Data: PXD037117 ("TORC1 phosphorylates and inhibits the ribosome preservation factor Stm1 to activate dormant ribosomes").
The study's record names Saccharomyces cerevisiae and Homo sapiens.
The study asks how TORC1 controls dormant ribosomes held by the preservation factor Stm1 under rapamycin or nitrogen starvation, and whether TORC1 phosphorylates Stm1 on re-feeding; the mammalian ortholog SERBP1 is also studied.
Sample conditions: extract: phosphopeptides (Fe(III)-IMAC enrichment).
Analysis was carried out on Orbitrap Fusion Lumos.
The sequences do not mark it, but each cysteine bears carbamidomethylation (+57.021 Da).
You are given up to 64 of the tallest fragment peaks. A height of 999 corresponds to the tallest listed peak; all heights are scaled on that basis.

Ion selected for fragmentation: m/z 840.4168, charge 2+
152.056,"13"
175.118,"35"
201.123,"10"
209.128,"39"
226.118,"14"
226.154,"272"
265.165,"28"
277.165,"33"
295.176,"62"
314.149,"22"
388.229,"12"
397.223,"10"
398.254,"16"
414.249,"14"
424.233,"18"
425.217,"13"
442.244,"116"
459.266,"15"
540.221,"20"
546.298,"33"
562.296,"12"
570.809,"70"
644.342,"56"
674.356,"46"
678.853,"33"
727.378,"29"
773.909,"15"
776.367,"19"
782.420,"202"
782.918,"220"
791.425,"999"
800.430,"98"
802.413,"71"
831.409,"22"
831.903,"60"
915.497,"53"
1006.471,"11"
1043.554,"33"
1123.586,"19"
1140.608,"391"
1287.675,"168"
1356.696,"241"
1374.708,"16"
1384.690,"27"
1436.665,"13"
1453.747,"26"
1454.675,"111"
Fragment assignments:
- 175.118: y1 +R
- 388.229: y3 +NV
- 459.266: y4 +A
- 546.298: y5 +S
- 674.356: y6 +Q
- 802.413: y7 +Q
- 915.497: y8 +L
- 1043.554: y9 +Q
- 1140.608: y10 +P
- 570.809: y10^2+
- 1287.675: y11 +F
- 644.342: y11^2+
- 1454.675: y12 +S(+79.97)
- 776.367: y13^2+ +P
- 226.154: b2 +KP
- 540.221: b4 +S(+79.97)F
- 1006.471: b8
- 1356.696: y12-98
- 1436.665: y12-18
- 678.853: y12-98^2+
- 1453.747: y13-98
- 727.378: y13-98^2+
- 209.128: b2-17
- 295.176: b3-98
- 442.244: b4-98
- 1123.586: b10-98
- 562.296: b10-98^2+
- 791.425: parent-98^2+
- 831.409: parent-18^2+
- 831.903: parent-17^2+
- 226.118: internal PQ
First choice: KPS(+79.97)FPQLQQSANVR
Match confidence: 99%
Chemical formula: C70H115N22O24P
Calculated monoisotopic mass: 1678.8192 Da
Mass error: -0.1 ppm
Cleavages seen: 12 of 13
Neutral mass: 1678.819 Da